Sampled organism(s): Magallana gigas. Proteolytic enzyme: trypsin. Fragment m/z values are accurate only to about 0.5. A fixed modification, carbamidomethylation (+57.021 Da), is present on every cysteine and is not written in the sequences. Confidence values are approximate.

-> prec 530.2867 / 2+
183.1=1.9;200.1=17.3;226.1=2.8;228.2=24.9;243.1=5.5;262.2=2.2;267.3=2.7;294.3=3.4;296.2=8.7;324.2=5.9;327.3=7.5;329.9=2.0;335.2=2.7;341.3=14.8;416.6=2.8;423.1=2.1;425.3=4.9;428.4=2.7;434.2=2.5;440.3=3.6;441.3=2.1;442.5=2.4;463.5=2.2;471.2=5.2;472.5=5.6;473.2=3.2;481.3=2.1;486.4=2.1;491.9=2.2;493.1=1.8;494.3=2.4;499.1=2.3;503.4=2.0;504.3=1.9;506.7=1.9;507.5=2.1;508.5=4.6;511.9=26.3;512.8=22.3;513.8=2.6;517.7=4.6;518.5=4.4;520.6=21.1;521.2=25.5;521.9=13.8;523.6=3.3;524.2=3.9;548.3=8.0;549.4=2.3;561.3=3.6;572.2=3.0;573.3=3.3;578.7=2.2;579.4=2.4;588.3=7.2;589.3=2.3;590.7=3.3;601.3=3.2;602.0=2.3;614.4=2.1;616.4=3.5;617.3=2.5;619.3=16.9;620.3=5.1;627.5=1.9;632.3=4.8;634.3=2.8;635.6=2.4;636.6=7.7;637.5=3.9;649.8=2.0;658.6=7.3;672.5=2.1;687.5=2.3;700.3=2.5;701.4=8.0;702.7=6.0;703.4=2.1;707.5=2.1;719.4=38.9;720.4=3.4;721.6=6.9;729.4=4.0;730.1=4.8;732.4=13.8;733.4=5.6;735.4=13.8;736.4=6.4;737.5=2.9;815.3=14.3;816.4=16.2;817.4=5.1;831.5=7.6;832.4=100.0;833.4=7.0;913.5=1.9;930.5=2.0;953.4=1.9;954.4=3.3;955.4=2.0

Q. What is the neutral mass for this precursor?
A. A neutral mass of 1058.559 Da follows from (m/z − 1.00728) × 2.

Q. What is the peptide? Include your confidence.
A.
1) NIISADDLAK	confident, 99%

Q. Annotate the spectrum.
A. 832.4 = y8, 719.4 = y7, 521.2 = precursor-H2O^2, 228.2 = b2, 200.1 = a2 or y2-H2O, 341.3 = b3, 815.3 = y8-NH3, 701.4 = y7-H2O or a7, 833.4 = y8+i, 324.2 = b3-NH3, 632.3 = y6, 729.4 = b7, 561.3 = y5, 720.4 = y7+i, 481.3 = b5-H2O, 913.5 = b9